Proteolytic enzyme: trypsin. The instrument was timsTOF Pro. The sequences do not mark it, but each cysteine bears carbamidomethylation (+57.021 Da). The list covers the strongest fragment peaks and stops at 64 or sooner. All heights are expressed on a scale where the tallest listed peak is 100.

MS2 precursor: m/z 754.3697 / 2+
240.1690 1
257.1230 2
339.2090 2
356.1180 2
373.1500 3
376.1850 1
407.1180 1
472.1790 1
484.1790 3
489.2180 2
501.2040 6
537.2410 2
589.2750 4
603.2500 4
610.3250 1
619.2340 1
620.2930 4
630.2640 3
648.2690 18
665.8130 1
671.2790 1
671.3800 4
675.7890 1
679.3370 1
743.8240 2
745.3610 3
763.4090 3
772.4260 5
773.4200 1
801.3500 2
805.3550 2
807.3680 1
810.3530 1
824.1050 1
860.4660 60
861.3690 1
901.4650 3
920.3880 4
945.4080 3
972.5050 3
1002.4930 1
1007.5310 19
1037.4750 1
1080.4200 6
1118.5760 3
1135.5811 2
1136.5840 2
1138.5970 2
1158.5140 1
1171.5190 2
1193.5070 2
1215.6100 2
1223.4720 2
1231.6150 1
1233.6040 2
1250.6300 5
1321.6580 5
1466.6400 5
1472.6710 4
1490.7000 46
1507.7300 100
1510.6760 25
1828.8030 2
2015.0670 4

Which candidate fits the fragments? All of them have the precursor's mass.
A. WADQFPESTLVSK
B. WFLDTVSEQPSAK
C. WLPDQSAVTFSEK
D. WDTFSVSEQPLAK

Option A, WADQFPESTLVSK. Matching the b and y ions to the spectrum gives 9 for A, 1 for B, 1 for C and 2 for D.

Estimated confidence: confident
Fragment matches: parent 1507.7300 | y8 860.4660 | y9 1007.5310 | b5 648.2690 | b4 501.2040 | y11 1250.6300 | y12 1321.6580 | y7 763.4090 | b5-H2O 630.2640 | b4-NH3 484.1790 | parent-H2O 2+ 745.3610 | b3 373.1500 | y10-NH3 1118.5760 | y11-NH3 1233.6040 | y10 isotope 1136.5840 | y10 1135.5811 | b10-NH3 1158.5140